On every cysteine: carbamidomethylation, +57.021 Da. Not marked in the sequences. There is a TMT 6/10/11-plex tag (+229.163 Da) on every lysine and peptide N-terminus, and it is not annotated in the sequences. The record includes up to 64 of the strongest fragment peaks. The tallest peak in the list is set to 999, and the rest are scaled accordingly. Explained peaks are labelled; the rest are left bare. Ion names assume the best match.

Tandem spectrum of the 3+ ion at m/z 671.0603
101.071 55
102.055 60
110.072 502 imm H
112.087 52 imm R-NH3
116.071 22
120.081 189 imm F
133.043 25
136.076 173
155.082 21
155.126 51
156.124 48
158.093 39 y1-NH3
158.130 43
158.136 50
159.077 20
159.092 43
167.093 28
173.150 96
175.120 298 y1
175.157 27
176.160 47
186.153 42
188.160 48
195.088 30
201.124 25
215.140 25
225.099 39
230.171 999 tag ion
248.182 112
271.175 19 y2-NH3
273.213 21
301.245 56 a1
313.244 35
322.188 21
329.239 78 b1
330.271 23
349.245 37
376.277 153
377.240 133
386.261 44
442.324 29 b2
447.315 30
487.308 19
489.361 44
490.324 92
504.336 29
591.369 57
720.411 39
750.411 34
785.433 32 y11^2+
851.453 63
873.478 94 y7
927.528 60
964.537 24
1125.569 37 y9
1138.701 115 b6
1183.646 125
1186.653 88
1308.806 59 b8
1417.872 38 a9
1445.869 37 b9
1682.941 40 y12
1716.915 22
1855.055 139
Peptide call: VISKHDLGHFMLR, very strong
Modified residues: only the fixed ones | Calculated monoisotopic mass: 2010.1603 Da | Mass error: -0.6 ppm | Explained intensity: 52% | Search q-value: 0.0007 | Protein's organism: Homo sapiens | Neutral mass: 2010.159 Da | Order not fixed by the main ion series: S3-K4, H5-D6, L7-G8, F10-L12

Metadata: Taxonomy: Homo sapiens. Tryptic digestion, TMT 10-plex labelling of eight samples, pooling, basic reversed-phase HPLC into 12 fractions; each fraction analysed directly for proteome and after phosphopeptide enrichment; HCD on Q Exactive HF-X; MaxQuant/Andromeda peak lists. The sample: strain: iPSC line with NKX2-1 GFP and SFTPC tdTomato reporters; material: iPSC-derived alveolar epithelial type 2 cells; genotype: doxycycline-inducible KRAS G12D in AAVS1; extract: whole proteome; tmt mix: doxycycline vs vehicle. Digestion enzyme: trypsin. Instrument = Q Exactive HF-X. Fragment peaks have been charge-reduced to 1+ wherever their charge could be determined.